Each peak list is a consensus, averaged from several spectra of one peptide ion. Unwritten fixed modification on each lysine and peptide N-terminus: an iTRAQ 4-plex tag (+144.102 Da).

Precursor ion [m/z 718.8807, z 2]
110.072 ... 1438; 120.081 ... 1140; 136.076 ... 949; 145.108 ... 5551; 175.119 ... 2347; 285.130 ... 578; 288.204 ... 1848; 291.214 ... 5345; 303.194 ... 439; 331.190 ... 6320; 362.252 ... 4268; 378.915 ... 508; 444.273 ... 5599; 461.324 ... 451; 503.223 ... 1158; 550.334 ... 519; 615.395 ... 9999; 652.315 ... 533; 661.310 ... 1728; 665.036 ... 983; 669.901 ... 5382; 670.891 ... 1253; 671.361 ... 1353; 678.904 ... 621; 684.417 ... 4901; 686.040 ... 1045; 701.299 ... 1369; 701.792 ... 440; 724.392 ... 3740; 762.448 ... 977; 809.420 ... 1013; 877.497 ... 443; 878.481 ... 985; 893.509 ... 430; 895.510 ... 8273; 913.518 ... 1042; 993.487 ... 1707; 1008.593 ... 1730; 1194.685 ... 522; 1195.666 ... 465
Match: WLPNS[Phospho]PGVAK, probability 99%
PTMs: phosphorylation on S5; Formula: C58[13C]6H102N15[15N]2O18P; Calculated monoisotopic mass: 1435.7468 Da; Matched intensity: 71%; Protein: MAX gene-associated protein (Mga, A2AWL7); Residues: 444-453; Taxon: Mus musculus
Annotated peaks:
  145.108 tag ion
  291.214 y(1)
  303.194 a(1)
  331.190 b(1)
  362.252 y(2)
  444.273 b(2)
  461.324 y(3)
  615.395 y(5)
  669.901 p-H3PO4²⁺
  684.417 y(6)-H3PO4
  724.392 b(5)-H3PO4
  895.510 y(8)-H3PO4
  993.487 y(8)
  1008.593 y(9)-H3PO4

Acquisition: Sample organism: Mus musculus. Fragmentation was carried out by HCD.